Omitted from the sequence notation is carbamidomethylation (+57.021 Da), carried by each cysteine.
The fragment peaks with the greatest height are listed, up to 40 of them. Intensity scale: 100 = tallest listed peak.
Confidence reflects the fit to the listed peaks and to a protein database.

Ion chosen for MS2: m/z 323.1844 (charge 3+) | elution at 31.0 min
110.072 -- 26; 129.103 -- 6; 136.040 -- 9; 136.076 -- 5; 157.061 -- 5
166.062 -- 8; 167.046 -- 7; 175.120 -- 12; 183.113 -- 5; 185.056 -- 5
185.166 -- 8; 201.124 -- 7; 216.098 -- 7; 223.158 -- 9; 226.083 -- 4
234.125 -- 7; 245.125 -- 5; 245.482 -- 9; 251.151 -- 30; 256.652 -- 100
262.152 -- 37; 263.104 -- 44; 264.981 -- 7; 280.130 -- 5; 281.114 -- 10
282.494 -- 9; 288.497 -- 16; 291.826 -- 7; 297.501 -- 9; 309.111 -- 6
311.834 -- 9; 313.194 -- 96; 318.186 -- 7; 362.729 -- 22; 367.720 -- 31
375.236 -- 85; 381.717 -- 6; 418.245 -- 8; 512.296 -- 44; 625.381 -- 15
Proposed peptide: NEVLHISR
Certainty: 0.99
Other candidates: none found
Modified residues: none | Error: +6.9 ppm | Intensity explained: 69% | Taxon: Homo sapiens | Observed mass: 966.531 Da | Order not fixed by the main ion series: N1-E2
Marked peaks:
110.072 imm(H)
175.120 y1
183.113 internal IS-H2O
201.124 internal IS
216.098 a2
223.158 internal LH-CO
226.083 b2-H2O
245.125 y2-NH3
251.151 internal LH
256.652 y4^2
262.152 y2
313.194 y5^2
362.729 y6^2
375.236 y3
418.245 y7-H2O^2
512.296 y4
625.381 y5

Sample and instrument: Species: Homo sapiens. Proteins were cut into peptides with trypsin. For these spectra the fragmentation method was HCD.